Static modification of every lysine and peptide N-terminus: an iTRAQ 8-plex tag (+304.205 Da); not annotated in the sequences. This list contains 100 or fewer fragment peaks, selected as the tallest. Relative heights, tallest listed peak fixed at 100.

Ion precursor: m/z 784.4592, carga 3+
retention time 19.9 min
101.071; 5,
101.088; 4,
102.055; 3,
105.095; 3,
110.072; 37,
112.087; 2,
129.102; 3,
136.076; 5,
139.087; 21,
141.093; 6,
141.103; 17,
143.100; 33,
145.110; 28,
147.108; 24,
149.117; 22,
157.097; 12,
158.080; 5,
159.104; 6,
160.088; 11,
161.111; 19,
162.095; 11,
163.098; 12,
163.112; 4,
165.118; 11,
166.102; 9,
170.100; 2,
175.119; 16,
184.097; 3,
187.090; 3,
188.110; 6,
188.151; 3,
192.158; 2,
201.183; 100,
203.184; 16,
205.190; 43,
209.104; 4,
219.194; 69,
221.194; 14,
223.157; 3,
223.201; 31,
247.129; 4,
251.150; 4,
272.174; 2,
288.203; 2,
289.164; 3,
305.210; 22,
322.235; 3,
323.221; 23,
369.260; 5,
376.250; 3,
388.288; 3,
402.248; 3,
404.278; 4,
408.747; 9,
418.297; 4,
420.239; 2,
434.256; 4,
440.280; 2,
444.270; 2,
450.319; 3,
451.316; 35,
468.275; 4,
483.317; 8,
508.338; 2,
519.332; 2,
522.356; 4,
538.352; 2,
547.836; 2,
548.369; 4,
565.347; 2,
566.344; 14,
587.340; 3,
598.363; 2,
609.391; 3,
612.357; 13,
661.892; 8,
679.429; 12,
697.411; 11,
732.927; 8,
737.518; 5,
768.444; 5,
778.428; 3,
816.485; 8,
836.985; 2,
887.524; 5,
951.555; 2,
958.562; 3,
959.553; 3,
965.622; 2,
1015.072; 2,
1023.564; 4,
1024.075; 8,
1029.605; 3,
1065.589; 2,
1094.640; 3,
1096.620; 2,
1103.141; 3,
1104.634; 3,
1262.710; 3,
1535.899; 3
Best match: KLDEEVAAAHLDK
How sure: very high
Modified residues: only the fixed ones
Monoisotopic mass: 2350.3624 Da
Mass error: -2.8 ppm
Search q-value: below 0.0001
Protein: adenosylhomocysteinase (A0A3Q1GSM9)
Position in protein: 390-402
Organism: Acanthochromis polyacanthus
Precursor neutral mass: 2350.356 Da
Order taken from the database: L2-D3
Annotated peaks: 102.055 [imm E], 110.072 [imm H], 305.210 [whole tag], 369.260 [b1++], 408.747 [y4++], 444.270 [y5++], 451.316 [y1+], 483.317 [b3++], 547.836 [b4++], 566.344 [y2+], 612.357 [b5++], 661.892 [b6++], 679.429 [y3+], 697.411 [b7++], 732.927 [b8++], 737.518 [b1+], 768.444 [b9++], 816.485 [y4+], 836.985 [b10++], 887.524 [y5+], 958.562 [y6+], 965.622 [b3+], 1029.605 [y7+], 1535.899 [b9+]

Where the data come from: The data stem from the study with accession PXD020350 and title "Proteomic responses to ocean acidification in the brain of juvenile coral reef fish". This sample is of Acanthochromis polyacanthus origin. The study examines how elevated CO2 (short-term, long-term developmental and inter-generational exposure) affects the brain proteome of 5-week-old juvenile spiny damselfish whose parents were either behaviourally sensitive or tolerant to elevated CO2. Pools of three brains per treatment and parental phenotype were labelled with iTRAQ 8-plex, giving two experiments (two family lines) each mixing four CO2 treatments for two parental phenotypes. Experimental condition: material: whole brain; time: juvenile, 5 weeks old; extract: protein, tryptic peptides, SCX fractionated; mixed channels: control and elevated CO2 (short-term, long-term, inter-generational) for sensitive and tolerant parental phenotypes. Proteins were proteolysed with trypsin. Which instrument? Q Exactive HF.